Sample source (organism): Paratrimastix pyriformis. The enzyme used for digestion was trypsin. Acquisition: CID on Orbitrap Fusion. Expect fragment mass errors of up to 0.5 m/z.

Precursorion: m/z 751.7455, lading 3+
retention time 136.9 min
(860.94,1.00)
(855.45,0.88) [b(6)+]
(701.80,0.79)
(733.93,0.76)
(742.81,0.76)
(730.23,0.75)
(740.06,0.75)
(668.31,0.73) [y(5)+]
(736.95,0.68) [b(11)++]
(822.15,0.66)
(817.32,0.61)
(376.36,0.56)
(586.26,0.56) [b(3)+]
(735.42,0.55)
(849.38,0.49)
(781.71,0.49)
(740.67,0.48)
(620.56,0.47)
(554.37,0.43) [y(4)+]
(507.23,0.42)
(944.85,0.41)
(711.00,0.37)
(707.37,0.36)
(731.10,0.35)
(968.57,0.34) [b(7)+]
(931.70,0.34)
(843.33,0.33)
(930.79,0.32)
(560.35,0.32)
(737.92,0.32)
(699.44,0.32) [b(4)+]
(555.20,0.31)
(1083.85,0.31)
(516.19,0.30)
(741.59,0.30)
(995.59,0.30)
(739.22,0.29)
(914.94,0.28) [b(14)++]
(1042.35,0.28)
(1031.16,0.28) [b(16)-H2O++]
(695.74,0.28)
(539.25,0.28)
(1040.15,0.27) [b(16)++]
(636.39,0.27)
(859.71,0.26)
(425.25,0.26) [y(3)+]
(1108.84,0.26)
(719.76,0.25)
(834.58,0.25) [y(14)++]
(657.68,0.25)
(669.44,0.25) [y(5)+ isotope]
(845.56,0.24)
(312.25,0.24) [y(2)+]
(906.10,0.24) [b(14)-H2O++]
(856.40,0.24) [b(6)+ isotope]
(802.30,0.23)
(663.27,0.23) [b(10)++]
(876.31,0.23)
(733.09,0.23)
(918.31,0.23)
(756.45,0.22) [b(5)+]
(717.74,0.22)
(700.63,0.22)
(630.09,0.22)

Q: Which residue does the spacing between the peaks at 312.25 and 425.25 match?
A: Spacing 113.00 -> leucine or isoleucine (L/I), residue mass 113.08.

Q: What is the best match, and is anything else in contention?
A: (tmt)-LQDLGVLDQNFINEIHR
Estimated probability: 99%
Could also be: n/a

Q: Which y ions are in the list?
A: y2, y3, y4, y5 and y14.

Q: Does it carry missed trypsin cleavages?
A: No missed cleavages.